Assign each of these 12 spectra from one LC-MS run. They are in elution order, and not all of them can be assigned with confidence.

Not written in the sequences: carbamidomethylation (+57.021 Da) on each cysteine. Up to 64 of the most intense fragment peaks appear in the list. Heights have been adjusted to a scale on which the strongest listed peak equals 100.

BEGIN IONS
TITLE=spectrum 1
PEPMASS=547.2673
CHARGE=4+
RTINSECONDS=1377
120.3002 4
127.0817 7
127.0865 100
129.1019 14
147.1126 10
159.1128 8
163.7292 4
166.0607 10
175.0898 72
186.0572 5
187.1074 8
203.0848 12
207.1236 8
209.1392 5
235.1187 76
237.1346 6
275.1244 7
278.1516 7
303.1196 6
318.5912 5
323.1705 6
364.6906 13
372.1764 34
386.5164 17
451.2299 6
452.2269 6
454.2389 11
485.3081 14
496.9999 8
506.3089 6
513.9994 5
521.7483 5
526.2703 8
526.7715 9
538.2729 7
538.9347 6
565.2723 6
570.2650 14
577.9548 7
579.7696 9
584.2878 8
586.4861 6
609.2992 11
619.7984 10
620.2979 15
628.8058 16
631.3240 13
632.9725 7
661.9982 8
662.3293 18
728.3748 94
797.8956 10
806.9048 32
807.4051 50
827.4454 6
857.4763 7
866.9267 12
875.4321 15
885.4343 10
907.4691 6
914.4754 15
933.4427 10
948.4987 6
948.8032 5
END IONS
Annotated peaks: y1-H2O+ = 129.1019, y1+ = 147.1126, a2+ = 175.0898, b2+ = 203.0848, y2+ = 278.1516, internal-PPQ = 323.1705, y6++ = 364.6906, internal-PHH = 372.1764, internal-PPQQ = 451.2299, y9++ = 526.2703, y9++ M+1 = 526.7715, y14+++ = 538.2729, y5+ = 631.3240, y17+++ = 661.9982, y17+++ M+1 = 662.3293, y6+ = 728.3748, y14-H2O++ = 797.8956, y14++ = 806.9048, y14++ M+1 = 807.4051, y7+ = 827.4454, y15-NH3++ = 866.9267, y15++ = 875.4321, y8+ = 914.4754
Top hit: AMPHHPQAQHHSVPPQQMK
Reliability: very strong
Formula: C94H144N32O25S2
Precursor mass error: -1.0 ppm
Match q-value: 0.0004

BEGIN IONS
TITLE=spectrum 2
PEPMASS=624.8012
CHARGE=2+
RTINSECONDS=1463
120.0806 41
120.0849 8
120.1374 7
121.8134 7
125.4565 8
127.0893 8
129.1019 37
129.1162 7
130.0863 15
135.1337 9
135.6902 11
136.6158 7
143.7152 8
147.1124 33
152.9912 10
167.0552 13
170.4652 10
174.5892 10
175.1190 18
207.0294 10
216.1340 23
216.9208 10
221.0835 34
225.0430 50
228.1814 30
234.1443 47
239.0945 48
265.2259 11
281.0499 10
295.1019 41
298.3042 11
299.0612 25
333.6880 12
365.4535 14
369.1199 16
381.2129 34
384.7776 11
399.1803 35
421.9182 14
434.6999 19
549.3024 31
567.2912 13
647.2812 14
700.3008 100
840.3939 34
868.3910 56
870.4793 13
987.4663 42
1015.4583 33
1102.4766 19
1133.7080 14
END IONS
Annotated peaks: F immonium = 120.0806, y1-H2O+ = 129.1019, y1-NH3+ = 130.0863, y1+ = 147.1124, y2-H2O+ = 216.1340, y2+ = 234.1443, y3+ = 381.2129, b7++ = 399.1803, b8++ = 434.6999, y5+ = 549.3024, y10++ = 567.2912, b6+ = 700.3008, a8+ = 840.3939, b8+ = 868.3910, a9+ = 987.4663, b9+ = 1015.4583
Top hit: DRDQANPAFSK
Reliability: very strong
Formula: C52H81N17O19
Precursor mass error: -1.3 ppm
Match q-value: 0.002

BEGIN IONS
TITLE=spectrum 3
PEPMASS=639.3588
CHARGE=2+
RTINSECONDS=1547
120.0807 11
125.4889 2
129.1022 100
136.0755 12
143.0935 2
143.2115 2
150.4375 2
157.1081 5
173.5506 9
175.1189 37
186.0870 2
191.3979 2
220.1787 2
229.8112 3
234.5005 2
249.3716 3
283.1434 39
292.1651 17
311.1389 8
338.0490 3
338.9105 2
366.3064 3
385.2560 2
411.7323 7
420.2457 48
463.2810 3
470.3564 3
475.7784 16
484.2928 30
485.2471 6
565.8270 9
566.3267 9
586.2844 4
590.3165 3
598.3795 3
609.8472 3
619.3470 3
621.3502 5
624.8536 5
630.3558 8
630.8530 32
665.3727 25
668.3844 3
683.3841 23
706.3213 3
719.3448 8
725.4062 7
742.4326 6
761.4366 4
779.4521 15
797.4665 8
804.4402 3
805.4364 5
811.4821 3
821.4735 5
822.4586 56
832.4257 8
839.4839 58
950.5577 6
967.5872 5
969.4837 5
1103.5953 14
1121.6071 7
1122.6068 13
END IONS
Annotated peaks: F immonium = 120.0807, Y immonium = 136.0755, y1-H2O+ = 157.1081, y1+ = 175.1189, a2+ = 283.1434, internal-YK = 292.1651, b2+ = 311.1389, y8-NH3++ = 411.7323, y8++ = 420.2457, y9-NH3++ = 475.7784, y9++ = 484.2928, y10++ = 565.8270, y10++ M+1 = 566.3267, y5+ = 598.3795, precursor-H2O++ = 630.3558, y6-NH3+ = 668.3844, b7-H2O+ = 719.3448, y7-NH3+ = 725.4062, y7+ = 742.4326, y8-H2O+ = 821.4735, y8-NH3+ = 822.4586, y8+ = 839.4839, y9-NH3+ = 950.5577, y9+ = 967.5872, b10+ = 1103.5953
Top hit: FYKPGSGPLRR
Reliability: very strong
Formula: C59H92N18O14
Precursor mass error: -0.8 ppm
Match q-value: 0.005

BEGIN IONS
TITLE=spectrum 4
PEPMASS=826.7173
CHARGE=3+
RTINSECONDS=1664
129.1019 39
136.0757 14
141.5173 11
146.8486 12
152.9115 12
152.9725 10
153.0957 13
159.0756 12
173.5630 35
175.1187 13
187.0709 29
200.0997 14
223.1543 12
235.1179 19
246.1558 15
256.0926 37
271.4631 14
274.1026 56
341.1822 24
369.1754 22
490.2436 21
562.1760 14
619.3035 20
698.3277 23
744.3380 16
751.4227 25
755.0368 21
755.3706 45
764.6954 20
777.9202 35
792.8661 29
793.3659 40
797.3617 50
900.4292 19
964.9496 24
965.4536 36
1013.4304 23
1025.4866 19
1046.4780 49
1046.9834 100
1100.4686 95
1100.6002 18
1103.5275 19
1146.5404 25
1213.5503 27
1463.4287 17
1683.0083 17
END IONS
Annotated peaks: Y immonium = 136.0757, a2+ = 159.0756, y1+ = 175.1187, b2+ = 187.0709, internal-PH = 235.1179, b3-H2O+ = 256.0926, b3+ = 274.1026, b4-H2O+ = 369.1754, y4+ = 490.2436, y13++ = 744.3380, y20+++ = 764.6954, y14++ = 792.8661, y14++ M+1 = 793.3659, y7+ = 797.3617, y16++ = 900.4292, y17++ = 964.9496, y17++ M+1 = 965.4536, y9+ = 1013.4304, y18++ = 1046.4780, y18++ M+1 = 1046.9834, y10+ = 1100.4686, y20++ = 1146.5404, y11+ = 1213.5503
Top hit: GESLYESKPHHISTDSGYPMSR
Reliability: very strong
Formula: C106H160N30O37S
Precursor mass error: +0.8 ppm
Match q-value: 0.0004

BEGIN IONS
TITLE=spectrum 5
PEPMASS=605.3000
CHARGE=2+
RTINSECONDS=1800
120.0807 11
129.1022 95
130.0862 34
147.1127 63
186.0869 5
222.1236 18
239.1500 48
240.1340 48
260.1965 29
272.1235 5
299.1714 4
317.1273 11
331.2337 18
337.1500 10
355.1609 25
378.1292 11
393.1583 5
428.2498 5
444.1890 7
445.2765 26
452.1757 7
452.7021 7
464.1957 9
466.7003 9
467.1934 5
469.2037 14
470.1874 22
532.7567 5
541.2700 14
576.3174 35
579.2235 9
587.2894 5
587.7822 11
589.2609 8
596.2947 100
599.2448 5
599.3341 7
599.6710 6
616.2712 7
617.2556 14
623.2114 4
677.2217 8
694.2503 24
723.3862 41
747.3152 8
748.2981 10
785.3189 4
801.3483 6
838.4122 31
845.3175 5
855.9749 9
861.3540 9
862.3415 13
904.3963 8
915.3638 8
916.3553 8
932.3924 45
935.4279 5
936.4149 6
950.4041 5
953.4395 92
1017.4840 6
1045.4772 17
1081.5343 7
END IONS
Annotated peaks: F immonium = 120.0807, y1-H2O+ = 129.1022, y1-NH3+ = 130.0862, y1+ = 147.1127, internal-NA = 186.0869, b2-H2O+ = 239.1500, b2-NH3+ = 240.1340, y2+ = 260.1965, internal-NAI = 299.1714, internal-MNA = 317.1273, y3+ = 331.2337, b3-NH3+ = 355.1609, internal-DDF = 378.1292, internal-FMN = 393.1583, y4-NH3+ = 428.2498, y4+ = 445.2765, internal-FMNA = 464.1957, b8-H2O++ = 466.7003, b8-NH3++ = 467.1934, b4-H2O+ = 469.2037, b4-NH3+ = 470.1874, y9-NH3++ = 532.7567, y9++ = 541.2700, y5+ = 576.3174, precursor-H2O++ = 596.2947, b5-H2O+ = 616.2712, b5-NH3+ = 617.2556, y6+ = 723.3862, b6-H2O+ = 747.3152, b6-NH3+ = 748.2981, y7+ = 838.4122, b7-H2O+ = 861.3540, b7-NH3+ = 862.3415, b8-H2O+ = 932.3924, y8-H2O+ = 935.4279, y8-NH3+ = 936.4149, b8+ = 950.4041, y8+ = 953.4395, b9-H2O+ = 1045.4772, y9+ = 1081.5343
Top hit: QKDDFMNAIK
Reliability: very strong
Formula: C52H84N14O17S
Precursor mass error: -0.4 ppm
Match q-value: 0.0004

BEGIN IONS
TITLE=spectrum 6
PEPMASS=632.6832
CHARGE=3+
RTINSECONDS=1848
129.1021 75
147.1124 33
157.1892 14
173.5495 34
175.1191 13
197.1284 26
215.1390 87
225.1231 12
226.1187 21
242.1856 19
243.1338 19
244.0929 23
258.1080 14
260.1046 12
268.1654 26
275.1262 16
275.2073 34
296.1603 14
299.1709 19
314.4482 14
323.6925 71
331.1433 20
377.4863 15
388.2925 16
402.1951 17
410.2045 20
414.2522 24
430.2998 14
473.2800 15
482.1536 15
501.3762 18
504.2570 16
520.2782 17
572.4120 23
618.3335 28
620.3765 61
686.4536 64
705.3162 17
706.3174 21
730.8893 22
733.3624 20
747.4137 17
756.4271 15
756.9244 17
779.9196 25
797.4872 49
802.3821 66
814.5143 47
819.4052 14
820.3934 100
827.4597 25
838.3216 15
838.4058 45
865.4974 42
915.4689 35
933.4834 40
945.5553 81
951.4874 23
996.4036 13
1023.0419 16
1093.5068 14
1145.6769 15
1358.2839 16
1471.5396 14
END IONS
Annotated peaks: y1-H2O+ = 129.1021, y1+ = 147.1124, a2+ = 215.1390, b2-H2O+ = 225.1231, internal-IK = 242.1856, b2+ = 243.1338, internal-MQ = 260.1046, y2+ = 275.2073, b3-H2O+ = 296.1603, internal-NAL = 299.1709, y3+ = 388.2925, y8++ = 473.2800, y4+ = 501.3762, b5-H2O+ = 504.2570, y5+ = 572.4120, y6+ = 686.4536, b7-H2O+ = 733.3624, y13-H2O++ = 747.4137, y13++ = 756.4271, y13++ M+1 = 756.9244, y7-NH3+ = 797.4872, y7+ = 814.5143, b8-H2O+ = 820.3934, y15++ = 827.4597, b8+ = 838.4058, b9-H2O+ = 933.4834, y8+ = 945.5553, b9+ = 951.4874, y10+ = 1145.6769
Top hit: ELAAHTQSIMQNALIKK
Reliability: very strong
Formula: C82H142N24O25S
Precursor mass error: -1.1 ppm
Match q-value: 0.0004

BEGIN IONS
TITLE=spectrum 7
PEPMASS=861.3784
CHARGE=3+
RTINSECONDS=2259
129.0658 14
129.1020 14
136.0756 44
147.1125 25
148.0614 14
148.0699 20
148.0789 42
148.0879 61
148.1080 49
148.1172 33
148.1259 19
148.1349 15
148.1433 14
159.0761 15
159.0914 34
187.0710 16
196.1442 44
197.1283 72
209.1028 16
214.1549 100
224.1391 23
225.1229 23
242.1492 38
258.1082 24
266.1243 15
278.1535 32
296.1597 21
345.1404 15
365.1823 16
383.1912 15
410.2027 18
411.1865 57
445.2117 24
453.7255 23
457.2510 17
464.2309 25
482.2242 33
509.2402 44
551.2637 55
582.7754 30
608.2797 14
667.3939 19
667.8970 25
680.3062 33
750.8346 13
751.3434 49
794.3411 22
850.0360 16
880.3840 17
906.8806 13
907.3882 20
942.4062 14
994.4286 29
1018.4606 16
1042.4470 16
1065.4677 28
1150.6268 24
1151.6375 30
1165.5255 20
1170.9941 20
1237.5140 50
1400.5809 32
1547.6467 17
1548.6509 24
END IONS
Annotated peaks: y1-H2O+ = 129.1020, Y immonium = 136.0756, y1+ = 147.1125, internal-AD-CO = 159.0761, W immonium = 159.0914, internal-AD = 187.0710, internal-AH = 209.1028, a2+ = 214.1549, b2-H2O+ = 224.1391, b2-NH3+ = 225.1229, b2+ = 242.1492, internal-ADA = 258.1082, internal-HQ = 266.1243, y2+ = 278.1535, b3-NH3+ = 296.1597, b4-H2O+ = 410.2027, b4-NH3+ = 411.1865, b9-H2O++ = 445.2117, y3+ = 464.2309, b5-NH3+ = 482.2242, b10-H2O++ = 509.2402, y4+ = 551.2637, b11-H2O++ = 582.7754, y5+ = 680.3062, y6+ = 751.3434, y7+ = 880.3840, y15++ = 906.8806, b17-H2O++ = 907.3882, y16++ = 942.4062, y8+ = 994.4286, b10-NH3+ = 1018.4606, y18++ = 1042.4470, y9+ = 1065.4677, b11-NH3+ = 1165.5255, y21++ = 1170.9941, y11+ = 1237.5140, y12+ = 1400.5809, y13+ = 1547.6467, y13+ M+1 = 1548.6509
Top hit: QLADAAEAHQFYGDANEAESWMK
Reliability: very strong
Formula: C112H160N30O39S
Precursor mass error: -1.8 ppm
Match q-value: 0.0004

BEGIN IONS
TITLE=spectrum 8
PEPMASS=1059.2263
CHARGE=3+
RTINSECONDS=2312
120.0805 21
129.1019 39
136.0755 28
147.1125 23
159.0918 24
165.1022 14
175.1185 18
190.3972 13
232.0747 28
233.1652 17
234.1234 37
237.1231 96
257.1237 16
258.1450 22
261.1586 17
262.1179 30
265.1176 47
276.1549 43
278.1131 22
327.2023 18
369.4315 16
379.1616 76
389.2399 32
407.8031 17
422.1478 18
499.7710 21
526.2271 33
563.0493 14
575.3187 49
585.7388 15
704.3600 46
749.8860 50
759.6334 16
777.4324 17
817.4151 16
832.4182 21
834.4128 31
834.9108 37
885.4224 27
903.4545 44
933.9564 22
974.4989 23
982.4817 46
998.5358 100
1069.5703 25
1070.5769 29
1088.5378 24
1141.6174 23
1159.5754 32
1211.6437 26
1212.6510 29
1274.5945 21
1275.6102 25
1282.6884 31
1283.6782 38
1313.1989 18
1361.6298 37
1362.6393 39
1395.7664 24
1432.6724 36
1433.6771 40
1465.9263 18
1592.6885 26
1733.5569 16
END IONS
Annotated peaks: F immonium = 120.0805, y1-H2O+ = 129.1019, Y immonium = 136.0755, y1+ = 147.1125, a2+ = 233.1652, internal-ANA = 257.1237, b2+ = 261.1586, internal-IAAA = 327.2023, y9++ = 499.7710, b6+ = 777.4324, b14++ = 834.4128, b14++ M+1 = 834.9108, b17-NH3++ = 974.4989, y9+ = 998.5358, y10+ = 1069.5703, y10+ M+1 = 1070.5769, y12+ = 1211.6437, y12+ M+1 = 1212.6510, y13+ = 1282.6884, y14+ = 1395.7664
Top hit: FIFQQINYNKDANAIIAAAAPNATRPNTK
Reliability: strong
Formula: C142H223N41O42
Precursor mass error: -0.1 ppm
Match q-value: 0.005

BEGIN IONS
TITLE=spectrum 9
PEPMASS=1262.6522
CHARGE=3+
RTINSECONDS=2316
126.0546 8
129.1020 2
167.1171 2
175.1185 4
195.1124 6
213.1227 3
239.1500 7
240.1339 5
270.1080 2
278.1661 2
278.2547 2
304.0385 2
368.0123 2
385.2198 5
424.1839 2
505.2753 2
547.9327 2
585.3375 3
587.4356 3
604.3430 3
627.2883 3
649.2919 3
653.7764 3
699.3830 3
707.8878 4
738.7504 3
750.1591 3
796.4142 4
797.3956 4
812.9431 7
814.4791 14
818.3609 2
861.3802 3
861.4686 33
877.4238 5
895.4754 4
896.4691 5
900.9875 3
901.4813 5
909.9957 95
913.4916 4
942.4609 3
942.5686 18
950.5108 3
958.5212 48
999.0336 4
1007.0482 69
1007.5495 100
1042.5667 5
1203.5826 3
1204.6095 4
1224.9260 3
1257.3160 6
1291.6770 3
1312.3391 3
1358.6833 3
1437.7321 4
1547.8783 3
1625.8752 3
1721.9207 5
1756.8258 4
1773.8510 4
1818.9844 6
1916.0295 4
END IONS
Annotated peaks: internal-PP-CO = 167.1171, y1+ = 175.1185, internal-PP = 195.1124, b2-H2O+ = 239.1500, b2-NH3+ = 240.1339, internal-GPD = 270.1080, b3+ = 385.2198, internal-PPPVN = 505.2753, internal-PPPPPV = 585.3375, y5+ = 604.3430, b5-NH3+ = 627.2883, b7-H2O+ = 796.4142, b7-NH3+ = 797.3956, y14++ = 812.9431, y7+ = 814.4791, y15++ = 861.4686, b8-H2O+ = 895.4754, b8-NH3+ = 896.4691, y16-H2O++ = 900.9875, y16-NH3++ = 901.4813, y16++ = 909.9957, b8+ = 913.4916, y8+ = 942.5686, y17++ = 958.5212, y18++ = 1007.0482, y18++ M+1 = 1007.5495, y19++ = 1042.5667, b11+ = 1204.6095, y25++ = 1291.6770, b13+ = 1358.6833, y15+ = 1721.9207, b18-NH3+ = 1756.8258, b18+ = 1773.8510, y16+ = 1818.9844, y17+ = 1916.0295
Top hit: QKQQMGLVSGFGPDTGAAPPPPPVNAWDKPISQTLR
Reliability: strong
Formula: C169H265N47O50S
Precursor mass error: -0.3 ppm
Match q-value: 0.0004

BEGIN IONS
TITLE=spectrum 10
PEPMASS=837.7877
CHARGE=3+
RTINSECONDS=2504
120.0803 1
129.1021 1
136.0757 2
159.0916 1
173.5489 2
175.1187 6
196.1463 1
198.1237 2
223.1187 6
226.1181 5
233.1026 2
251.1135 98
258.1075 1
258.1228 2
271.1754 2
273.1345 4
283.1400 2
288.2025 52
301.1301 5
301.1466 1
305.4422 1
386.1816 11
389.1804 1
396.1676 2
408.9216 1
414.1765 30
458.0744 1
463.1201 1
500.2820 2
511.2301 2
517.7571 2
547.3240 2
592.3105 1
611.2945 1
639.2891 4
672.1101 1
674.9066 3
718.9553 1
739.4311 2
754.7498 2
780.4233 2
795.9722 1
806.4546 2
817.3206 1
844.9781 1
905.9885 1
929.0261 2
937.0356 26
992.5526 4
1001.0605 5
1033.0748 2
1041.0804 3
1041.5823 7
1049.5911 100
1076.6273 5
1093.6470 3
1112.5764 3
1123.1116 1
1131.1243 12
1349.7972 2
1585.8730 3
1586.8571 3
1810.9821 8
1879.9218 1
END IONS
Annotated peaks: Y immonium = 136.0757, y1+ = 175.1187, internal-PQ-CO = 198.1237, a2+ = 223.1187, internal-PQ = 226.1181, b2-H2O+ = 233.1026, b2+ = 251.1135, y2-NH3+ = 271.1754, internal-HY-CO = 273.1345, internal-PAN = 283.1400, y2+ = 288.2025, internal-HY = 301.1301, a3+ = 386.1816, internal-YPQ = 389.1804, b3-H2O+ = 396.1676, b3+ = 414.1765, y4+ = 500.2820, b4+ = 511.2301, b9++ = 517.7571, y9++ = 547.3240, a5+ = 611.2945, b5+ = 639.2891, y12++ = 674.9066, y13++ = 739.4311, y14++ = 795.9722, y17++ = 937.0356, y18-NH3++ = 992.5526, y18++ = 1001.0605, y19-NH3++ = 1041.0804, y19-NH3++ M+1 = 1041.5823, y19++ = 1049.5911, y9-NH3+ = 1076.6273, y9+ = 1093.6470, b20++ = 1112.5764, y20++ = 1131.1243
Top hit: (+42.01)-AHYPQPANLEAALPLLNRPDLR
Reliability: very strong
Formula: C113H179N33O32
Precursor mass error: +0.7 ppm
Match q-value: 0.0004

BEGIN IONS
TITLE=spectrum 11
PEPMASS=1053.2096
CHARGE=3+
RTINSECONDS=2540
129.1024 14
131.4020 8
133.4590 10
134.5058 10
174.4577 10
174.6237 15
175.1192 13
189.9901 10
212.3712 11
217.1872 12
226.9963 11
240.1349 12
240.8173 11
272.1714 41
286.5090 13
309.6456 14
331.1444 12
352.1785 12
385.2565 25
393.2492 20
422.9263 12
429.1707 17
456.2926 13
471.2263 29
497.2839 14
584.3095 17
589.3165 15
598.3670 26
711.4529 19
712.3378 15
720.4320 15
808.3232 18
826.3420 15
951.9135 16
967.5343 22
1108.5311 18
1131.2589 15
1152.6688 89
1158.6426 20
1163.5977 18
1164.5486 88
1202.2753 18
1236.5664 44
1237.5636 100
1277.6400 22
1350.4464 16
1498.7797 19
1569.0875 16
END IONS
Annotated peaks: y1+ = 175.1192, y2+ = 272.1714, y3+ = 385.2565, internal-VPPV = 393.2492, b4+ = 429.1707, y4+ = 456.2926, y6+ = 598.3670, y7+ = 711.4529, b8-NH3+ = 826.3420, y12+ = 1152.6688
Top hit: NNAENNSVPPVVVLDNSNQPSGSLLAAALPR
Reliability: strong
Formula: C134H221N41O47
Precursor mass error: -3.0 ppm
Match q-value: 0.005

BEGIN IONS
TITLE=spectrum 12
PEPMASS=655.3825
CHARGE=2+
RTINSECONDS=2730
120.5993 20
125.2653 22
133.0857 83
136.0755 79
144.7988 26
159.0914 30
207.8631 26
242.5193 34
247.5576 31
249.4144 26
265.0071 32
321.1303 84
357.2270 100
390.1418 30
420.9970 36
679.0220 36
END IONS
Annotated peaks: nothing assigned
Top hit: no confident match

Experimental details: The sample was digested using trypsin. MS instrument: Orbitrap Fusion.